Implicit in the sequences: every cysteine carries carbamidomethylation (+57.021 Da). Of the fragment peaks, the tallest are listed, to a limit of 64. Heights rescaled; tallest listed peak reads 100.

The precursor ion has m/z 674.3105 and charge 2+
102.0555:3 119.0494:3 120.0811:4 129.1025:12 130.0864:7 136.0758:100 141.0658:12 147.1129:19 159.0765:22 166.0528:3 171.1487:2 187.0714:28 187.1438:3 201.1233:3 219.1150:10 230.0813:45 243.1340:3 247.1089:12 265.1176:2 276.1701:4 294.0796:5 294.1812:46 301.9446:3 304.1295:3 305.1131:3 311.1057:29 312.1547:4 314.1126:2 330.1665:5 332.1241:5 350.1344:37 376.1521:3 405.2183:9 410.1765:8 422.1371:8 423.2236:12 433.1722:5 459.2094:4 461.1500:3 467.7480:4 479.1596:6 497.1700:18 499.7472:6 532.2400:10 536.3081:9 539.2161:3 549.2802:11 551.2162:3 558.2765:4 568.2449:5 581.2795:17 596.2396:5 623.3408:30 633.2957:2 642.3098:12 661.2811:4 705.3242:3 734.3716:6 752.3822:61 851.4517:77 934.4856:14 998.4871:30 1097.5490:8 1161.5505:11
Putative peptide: GEYM(ox)VESLEFK
Assignment confidence: 99%
Also possible: n/a
Mods: oxidation on M4; Formula: C60H90N12O21S; Error: +0.0 ppm; Share of listed intensity explained: 87%; Bond coverage: 9 of 10; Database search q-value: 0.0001; Order not shown by the fragments: G1-E2
Peaks accounted for:
147.1129,y1
294.1812,y2
423.2236,y3
536.3081,y4
623.3408,y5
752.3822,y6
851.4517,y7
998.4871,y8
499.7472,y8(2+)
1161.5505,y9
581.2795,y9(2+)
187.0714,b2
350.1344,b3
497.1700,b4
596.2396,b5
129.1025,y1-H2O
130.0864,y1-NH3
276.1701,y2-H2O
405.2183,y3-H2O
734.3716,y6-H2O
934.4856,y8-CH4SO
467.7480,y8-CH4SO(2+)
1097.5490,y9-CH4SO
549.2802,y9-CH4SO(2+)
332.1241,b3-H2O
433.1722,b4-CH4SO
479.1596,b4-H2O
532.2400,b5-CH4SO
661.2811,b6-CH4SO
159.0765,a2
568.2449,a5
642.3098,p-CH4SO(2+)
201.1233,internal SL
219.1150,internal M(ox)V-CO
243.1340,internal LE
247.1089,internal M(ox)V
311.1057,internal YM(ox)
312.1547,internal ESL-H2O
330.1665,internal ESL
376.1521,internal M(ox)VE
410.1765,internal YM(ox)V
459.2094,internal ESLE
539.2161,internal EYM(ox)V
102.0555,immonium E
120.0811,immonium F
136.0758,immonium Y

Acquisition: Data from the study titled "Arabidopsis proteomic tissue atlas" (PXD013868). The sample originates from Arabidopsis thaliana. Experimental condition: strain: Columbia-0; genotype: wild type. Digestion was done with trypsin. Setup: Q Exactive HF, HCD.